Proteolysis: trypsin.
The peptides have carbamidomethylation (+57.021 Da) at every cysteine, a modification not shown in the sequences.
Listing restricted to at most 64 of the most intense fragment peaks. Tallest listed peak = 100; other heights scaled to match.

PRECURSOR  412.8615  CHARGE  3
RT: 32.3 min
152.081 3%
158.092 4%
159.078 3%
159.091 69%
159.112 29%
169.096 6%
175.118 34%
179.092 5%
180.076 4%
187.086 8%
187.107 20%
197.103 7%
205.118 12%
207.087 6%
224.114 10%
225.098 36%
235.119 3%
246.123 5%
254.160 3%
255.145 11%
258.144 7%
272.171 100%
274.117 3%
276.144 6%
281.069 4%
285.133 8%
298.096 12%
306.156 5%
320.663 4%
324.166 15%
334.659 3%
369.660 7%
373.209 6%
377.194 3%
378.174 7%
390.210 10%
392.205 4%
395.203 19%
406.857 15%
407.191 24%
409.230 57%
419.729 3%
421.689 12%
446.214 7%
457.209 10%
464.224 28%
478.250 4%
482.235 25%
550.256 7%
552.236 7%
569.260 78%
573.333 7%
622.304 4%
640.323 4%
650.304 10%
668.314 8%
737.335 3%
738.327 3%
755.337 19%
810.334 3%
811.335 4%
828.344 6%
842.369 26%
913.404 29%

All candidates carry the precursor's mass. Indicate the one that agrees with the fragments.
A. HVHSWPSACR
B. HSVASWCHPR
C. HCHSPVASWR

It is B, HSVASWCHPR. A count of matched b and y ions gives 2 for A, 20 for B and 3 for C.

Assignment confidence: 0.99
Labelled peaks: 175.118: y(1) | 272.171: y(2) | 409.230: y(3) | 205.118: y(3)(2+) | 569.260: y(4) | 285.133: y(4)(2+) | 755.337: y(5) | 378.174: y(5)(2+) | 842.369: y(6) | 421.689: y(6)(2+) | 913.404: y(7) | 457.209: y(7)(2+) | 550.256: y(9)(2+) | 225.098: b(2) | 324.166: b(3) | 395.203: b(4) | 482.235: b(5) | 668.314: b(6) | 334.659: b(6)(2+) | 828.344: b(7) | 158.092: y(1)-17 | 254.160: y(2)-18 | 255.145: y(2)-17 | 392.205: y(3)-17 | 552.236: y(4)-17 | 369.660: y(5)-17(2+) | 207.087: b(2)-18 | 306.156: b(3)-18 | 377.194: b(4)-18 | 464.224: b(5)-18 | 650.304: b(6)-18 | 810.334: b(7)-18 | 197.103: a(2) | 406.857: p-18(3+) | 159.112: SV-28 internal | 169.096: SV-18 internal | 187.107: SV internal | 235.119: HP internal | 246.123: SW-28 internal | 258.144: SVA internal | 274.117: SW internal | 298.096: CH internal | 159.091: W immonium